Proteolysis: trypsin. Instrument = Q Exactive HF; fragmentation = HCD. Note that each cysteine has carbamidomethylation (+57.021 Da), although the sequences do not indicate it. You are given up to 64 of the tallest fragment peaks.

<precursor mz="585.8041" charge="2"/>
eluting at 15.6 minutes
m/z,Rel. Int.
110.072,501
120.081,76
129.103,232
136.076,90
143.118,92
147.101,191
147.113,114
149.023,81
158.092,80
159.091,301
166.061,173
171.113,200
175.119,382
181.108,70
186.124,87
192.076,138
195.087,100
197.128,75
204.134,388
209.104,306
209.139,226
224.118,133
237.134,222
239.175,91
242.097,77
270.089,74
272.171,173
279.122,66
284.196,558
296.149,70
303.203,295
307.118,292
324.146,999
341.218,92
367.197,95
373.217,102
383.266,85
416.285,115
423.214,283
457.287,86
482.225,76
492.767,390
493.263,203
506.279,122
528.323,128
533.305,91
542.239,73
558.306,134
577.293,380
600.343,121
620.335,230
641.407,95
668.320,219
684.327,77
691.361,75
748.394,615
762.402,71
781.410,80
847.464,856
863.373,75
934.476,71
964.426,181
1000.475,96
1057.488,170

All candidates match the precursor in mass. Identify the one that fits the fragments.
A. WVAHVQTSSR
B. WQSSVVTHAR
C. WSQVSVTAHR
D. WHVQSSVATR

D fits best. The b and y ions that match come to 2 for A, 2 for B, 2 for C and 8 for D.

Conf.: confident, 99%
Fragment assignments: 324.146 is b2 | 847.464 is y8 | 748.394 is y7 | 110.072 is immonium H | 492.767 is y9 2+ | 175.119 is y1 | 577.293 is precursor-NH3 2+ | 159.091 is immonium W | 423.214 is b3 | 620.335 is y6 | 209.139 is int. HV-CO | 237.134 is int. HV | 171.113 is int. VA | 143.118 is int. VA-CO | 533.305 is y5 | 158.092 is y1-NH3 | 296.149 is a2